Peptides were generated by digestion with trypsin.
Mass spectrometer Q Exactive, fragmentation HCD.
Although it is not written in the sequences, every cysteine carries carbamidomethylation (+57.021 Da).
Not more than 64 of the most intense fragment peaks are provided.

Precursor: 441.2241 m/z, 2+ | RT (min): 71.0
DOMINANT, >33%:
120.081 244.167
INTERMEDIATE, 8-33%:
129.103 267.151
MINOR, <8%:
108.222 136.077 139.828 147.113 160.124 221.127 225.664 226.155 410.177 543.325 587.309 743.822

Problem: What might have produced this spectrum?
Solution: FFDLDPK
Certainty: 98%

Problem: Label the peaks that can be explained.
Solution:
120.081: imm. F
129.103: y1-H2O+
147.113: y1+
226.155: y2-H2O+
244.167: y2+
267.151: a2+
410.177: b3+
587.309: y5+